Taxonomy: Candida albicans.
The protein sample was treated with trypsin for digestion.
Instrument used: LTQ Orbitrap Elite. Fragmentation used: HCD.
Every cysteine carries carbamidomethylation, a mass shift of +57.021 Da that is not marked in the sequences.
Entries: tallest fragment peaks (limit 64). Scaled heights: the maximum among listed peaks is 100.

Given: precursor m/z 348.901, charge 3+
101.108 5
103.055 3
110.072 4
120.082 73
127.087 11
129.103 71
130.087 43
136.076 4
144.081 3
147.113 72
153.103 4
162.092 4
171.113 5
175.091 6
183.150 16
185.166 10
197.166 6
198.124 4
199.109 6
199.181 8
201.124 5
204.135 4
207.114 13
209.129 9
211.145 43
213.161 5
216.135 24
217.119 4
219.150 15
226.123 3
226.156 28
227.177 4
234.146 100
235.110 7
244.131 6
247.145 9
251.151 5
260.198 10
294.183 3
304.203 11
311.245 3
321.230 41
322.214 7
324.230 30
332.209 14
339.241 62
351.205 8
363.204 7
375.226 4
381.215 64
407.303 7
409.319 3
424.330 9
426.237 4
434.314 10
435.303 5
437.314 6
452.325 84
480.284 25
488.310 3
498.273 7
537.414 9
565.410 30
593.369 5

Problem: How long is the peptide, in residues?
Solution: Residues: 9.

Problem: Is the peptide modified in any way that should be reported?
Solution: Nope.

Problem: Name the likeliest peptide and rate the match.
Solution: KPLILVFSK, 99%

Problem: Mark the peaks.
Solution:
234.15,y2
452.33,b4
120.08,F immonium
147.11,y1
129.10,y1-18
381.22,y3
339.24,b3
211.15,int PL
130.09,y1-17
321.23,b3-18
565.41,b5
324.23,b6-17(2+)
226.16,b2
480.28,y4
216.14,y2-18
183.15,int PL-28
219.15,int VF-28
207.11,int FS-28
434.31,b4-18
185.17,int LV-28
247.15,int VF
424.33,a4
537.41,a5
209.13,b2-17
199.18,int LI-28
363.20,y3-18
235.11,int FS
322.21,b3-17
437.31,int PLIL
101.11,a1
213.16,int LV
593.37,y5
435.30,b4-17
227.18,int LI
217.12,y2-17
311.25,a3

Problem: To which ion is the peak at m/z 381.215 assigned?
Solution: At m/z 381.215: y3, corresponding to the last 3 residues (FSK), charge 1+.

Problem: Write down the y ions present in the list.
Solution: y1, y2, y3, y4 and y5.